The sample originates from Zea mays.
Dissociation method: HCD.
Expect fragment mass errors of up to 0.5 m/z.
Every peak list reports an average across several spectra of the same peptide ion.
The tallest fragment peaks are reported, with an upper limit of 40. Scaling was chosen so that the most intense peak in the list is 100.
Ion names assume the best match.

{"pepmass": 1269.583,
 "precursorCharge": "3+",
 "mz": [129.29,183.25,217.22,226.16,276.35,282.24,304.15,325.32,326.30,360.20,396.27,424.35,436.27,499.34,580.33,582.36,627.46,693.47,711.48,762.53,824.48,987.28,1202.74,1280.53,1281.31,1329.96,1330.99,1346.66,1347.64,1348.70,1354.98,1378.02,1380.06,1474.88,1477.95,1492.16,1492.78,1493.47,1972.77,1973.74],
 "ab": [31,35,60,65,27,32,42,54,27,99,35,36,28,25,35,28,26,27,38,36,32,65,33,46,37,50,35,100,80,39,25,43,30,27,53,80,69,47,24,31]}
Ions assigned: 276.35 y2 +EK, 762.53 y6, 1346.66 y11, 1474.88 y12 +K, 987.28 y17^2, 1202.74 y21^2, 1280.53 y23^2 +GV, 1329.96 y24^2 +V, 1380.06 y25^2 +V, 1492.16 y27^2 +PQ, 360.20 b3 +MID, 824.48 b7, 129.29 y1-18, 693.47 b13-18^2, 217.22 a2, 1347.64 y11 isotope
Proposed peptides: {"MIDMGFEPQVVGVLDAMPSSN[+0.9840]LKPENEDEELDEK": "65%", "MIDMGFEPQVVGVLDAMPSSNLKPEN[+0.9840]EDEELDEK": "25%"}
Too few site-determining ions to place the modification firmly.